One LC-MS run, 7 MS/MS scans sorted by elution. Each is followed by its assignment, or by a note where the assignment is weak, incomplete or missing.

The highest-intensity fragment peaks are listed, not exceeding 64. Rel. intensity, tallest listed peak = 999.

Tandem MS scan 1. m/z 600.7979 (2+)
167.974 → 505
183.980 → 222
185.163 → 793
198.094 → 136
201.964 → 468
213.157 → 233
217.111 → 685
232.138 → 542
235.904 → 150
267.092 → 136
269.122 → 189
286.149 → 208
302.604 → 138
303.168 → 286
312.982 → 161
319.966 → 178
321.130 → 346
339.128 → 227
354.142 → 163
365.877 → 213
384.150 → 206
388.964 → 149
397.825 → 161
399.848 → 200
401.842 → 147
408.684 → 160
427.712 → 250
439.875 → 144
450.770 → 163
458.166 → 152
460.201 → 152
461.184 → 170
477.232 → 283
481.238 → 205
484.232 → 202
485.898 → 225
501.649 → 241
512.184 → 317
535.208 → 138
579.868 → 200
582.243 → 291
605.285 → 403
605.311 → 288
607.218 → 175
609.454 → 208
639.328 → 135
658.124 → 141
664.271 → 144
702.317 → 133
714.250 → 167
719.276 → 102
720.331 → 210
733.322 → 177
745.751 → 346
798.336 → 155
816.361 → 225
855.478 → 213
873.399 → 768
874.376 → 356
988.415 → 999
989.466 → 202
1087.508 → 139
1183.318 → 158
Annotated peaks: 185.163 a2+; 213.157 b2+; 232.138 y2+; 269.122 internal-GPN; 286.149 y3-NH3+; 303.168 y3+; 384.150 internal-DGPN; 408.684 y7++; 460.201 y4-NH3+; 477.232 y4+; 605.285 y5+; 702.317 y6-NH3+; 816.361 y7+; 873.399 y8+; 988.415 y9+; 1087.508 y10+
Call: LVDGPNQC[+71.0371]AGR
Estimated probability: 90%
Competing matches: -
Measured neutral mass: 1199.581 Da

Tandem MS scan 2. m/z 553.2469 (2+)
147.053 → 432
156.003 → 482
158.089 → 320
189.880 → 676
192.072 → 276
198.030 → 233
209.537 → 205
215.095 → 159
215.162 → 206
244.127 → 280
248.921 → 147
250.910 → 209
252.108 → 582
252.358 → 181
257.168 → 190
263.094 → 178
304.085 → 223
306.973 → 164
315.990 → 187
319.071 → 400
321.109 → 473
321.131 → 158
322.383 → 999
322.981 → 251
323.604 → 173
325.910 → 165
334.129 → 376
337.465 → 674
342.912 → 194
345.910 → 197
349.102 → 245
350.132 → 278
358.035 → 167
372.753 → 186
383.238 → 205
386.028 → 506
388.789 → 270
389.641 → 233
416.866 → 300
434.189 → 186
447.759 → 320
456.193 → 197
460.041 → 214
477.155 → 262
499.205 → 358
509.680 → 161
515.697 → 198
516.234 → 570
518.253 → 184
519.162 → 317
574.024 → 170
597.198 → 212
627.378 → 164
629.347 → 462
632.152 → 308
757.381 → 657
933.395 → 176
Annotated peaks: 147.053 a1+; 158.089 y1-NH3+; 321.109 a2+; 349.102 b2+; 477.155 b3+; 499.205 y4-NH3+; 516.234 y4+; 629.347 y5+; 757.381 y6+
Call: C[+71.0371]C[+71.0371]QLPEDR
Estimated probability: 90%
Competing matches: -
Measured neutral mass: 1104.479 Da

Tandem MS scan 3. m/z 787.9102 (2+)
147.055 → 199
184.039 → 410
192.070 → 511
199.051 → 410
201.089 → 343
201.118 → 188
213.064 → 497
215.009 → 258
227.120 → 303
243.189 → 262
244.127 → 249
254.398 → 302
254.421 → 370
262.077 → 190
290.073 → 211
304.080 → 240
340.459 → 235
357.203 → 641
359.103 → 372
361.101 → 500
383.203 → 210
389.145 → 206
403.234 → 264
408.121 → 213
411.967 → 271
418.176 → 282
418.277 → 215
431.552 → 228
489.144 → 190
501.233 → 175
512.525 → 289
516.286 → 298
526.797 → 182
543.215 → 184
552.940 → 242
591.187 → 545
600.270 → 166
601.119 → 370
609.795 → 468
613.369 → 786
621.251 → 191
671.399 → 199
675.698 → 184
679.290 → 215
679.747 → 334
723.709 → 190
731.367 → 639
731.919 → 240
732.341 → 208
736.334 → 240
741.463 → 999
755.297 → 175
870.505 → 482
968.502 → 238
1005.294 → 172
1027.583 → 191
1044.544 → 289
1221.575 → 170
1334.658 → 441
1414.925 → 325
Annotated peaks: 357.203 b3+; 403.234 y3+; 418.176 internal-KDC[+71.0371]; 609.795 y9++; 613.369 y5+; 731.367 y11++; 741.463 y6+; 870.505 y7+; 1044.544 y8+
Call: IKDC[+71.0371]C[+71.0371]EKPIVER
Estimated probability: 90%
Competing matches: -
Measured neutral mass: 1573.806 Da

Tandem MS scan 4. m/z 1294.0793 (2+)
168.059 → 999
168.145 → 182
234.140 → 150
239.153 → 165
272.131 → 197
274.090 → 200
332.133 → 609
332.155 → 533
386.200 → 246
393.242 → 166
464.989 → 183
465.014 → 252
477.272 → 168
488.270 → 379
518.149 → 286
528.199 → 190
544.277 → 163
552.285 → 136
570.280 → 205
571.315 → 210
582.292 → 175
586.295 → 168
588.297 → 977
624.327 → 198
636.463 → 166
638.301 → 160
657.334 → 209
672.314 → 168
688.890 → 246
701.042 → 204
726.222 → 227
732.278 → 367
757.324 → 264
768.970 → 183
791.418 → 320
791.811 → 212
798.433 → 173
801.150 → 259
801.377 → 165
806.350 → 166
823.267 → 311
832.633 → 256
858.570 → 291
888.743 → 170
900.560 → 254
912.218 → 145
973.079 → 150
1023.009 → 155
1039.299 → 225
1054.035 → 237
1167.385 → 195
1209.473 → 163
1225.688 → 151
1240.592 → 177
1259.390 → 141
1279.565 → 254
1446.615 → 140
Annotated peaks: 239.153 b2-H2O+; 272.131 y2-NH3+; 386.200 b3+; 570.280 b5-H2O+; 588.297 b5+; 798.433 b7+; 806.350 b14-H2O++; 1240.592 b11+; 1446.615 y12+
Call: KQETTPINDNVSQC[+71.0371]C[+71.0371]SSSYANR
Estimated probability: 60%
Competing matches: none of these, probability 40%
Measured neutral mass: 2586.144 Da

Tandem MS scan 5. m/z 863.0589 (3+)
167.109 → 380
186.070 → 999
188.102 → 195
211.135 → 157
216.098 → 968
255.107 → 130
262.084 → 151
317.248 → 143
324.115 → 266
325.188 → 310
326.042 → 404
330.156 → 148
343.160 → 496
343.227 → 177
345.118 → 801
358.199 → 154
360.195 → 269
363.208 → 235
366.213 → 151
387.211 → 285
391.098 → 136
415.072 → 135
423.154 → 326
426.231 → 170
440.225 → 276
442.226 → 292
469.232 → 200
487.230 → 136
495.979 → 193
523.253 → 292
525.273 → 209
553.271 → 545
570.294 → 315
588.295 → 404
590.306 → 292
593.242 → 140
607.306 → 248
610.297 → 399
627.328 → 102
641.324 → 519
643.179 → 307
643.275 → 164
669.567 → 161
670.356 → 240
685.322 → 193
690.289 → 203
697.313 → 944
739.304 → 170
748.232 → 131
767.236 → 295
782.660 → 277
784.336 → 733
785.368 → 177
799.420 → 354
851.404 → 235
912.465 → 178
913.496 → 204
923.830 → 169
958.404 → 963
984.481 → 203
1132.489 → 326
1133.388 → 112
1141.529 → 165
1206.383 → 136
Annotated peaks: 325.188 internal-PIN; 343.160 y3-NH3+; 358.199 a3+; 360.195 y3+; 426.231 internal-TPIN; 469.232 b4-H2O+; 487.230 b4+; 523.253 y4+; 570.294 b5-H2O+; 588.295 b5+; 593.242 y5-NH3+; 610.297 y5+; 685.322 b6+; 697.313 y6+; 784.336 y7+; 912.465 b8+; 958.404 y8+; 1141.529 b10+
Call: KQETTPINDNVSQC[+71.0371]C[+71.0371]SSSYANR
Estimated probability: 90%
Competing matches: -
Measured neutral mass: 2586.155 Da

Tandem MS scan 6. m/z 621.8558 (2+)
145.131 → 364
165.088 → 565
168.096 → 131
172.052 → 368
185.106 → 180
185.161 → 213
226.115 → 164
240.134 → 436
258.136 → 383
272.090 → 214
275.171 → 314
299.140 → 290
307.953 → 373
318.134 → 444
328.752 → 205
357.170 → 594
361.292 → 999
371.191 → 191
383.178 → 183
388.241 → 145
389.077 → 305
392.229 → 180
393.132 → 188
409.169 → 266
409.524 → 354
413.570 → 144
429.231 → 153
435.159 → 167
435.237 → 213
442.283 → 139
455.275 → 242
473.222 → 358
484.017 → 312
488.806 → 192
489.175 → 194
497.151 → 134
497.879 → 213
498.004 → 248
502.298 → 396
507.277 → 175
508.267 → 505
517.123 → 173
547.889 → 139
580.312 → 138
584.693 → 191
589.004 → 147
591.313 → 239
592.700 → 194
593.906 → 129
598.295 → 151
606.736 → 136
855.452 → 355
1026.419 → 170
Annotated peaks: 240.134 b3-H2O+; 258.136 b3+; 275.171 y2+; 388.241 y3+; 502.298 y4+; 855.452 b8+
Call: LSGLQELNIQK
Estimated probability: 90%
Competing matches: -
Modified residues: none
Molecular formula: C54H95N15O18
Precursor error: -0.7 ppm
Measured neutral mass: 1241.697 Da

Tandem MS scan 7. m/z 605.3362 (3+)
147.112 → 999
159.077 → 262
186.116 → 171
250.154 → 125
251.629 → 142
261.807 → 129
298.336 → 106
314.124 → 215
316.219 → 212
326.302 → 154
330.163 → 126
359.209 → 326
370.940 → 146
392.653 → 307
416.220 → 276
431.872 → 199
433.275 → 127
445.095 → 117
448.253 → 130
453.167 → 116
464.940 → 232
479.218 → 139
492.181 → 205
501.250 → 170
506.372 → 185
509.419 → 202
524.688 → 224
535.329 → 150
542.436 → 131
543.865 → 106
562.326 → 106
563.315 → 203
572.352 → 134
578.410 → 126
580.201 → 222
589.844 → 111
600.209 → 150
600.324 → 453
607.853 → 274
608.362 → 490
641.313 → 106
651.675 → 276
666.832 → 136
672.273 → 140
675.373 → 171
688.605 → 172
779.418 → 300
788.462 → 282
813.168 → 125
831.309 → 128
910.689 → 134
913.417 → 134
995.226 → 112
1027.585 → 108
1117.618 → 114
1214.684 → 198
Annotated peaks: 147.112 y1+; 330.163 internal-TDL; 433.275 y4+; 501.250 b4+; 562.326 y5+; 600.324 b5+; 607.853 y11++; 788.462 y7+; 913.417 b8+; 1117.618 y10+; 1214.684 y11+
Call: KM[+15.9949]PQVPTDLLLETGKK
Estimated probability: 95%
Competing matches: -
Modified residues: oxidation on M2
Molecular formula: C80H140N20O25S
Precursor error: -8.3 ppm
Measured neutral mass: 1812.987 Da

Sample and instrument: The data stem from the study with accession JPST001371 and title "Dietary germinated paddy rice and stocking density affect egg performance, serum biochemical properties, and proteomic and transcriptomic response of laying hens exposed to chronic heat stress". The sample is from Gallus gallus. Laying hens under chronic cyclic heat stress were raised at low or high stocking density and fed diets with 0, 74 or 148 g/kg germinated paddy rice in a 2 × 3 factorial design. Serum was sampled at 0, 7 and 14 weeks and analysed by shotgun proteomics to find proteins responding to density and diet. The sample: strain: Hy-line Brown; material: serum; heat stress: chronic cyclic 27-35 °C; method: nanoLC-MS/MS Q-TOF positive mode. The peptides result from digestion with trypsin.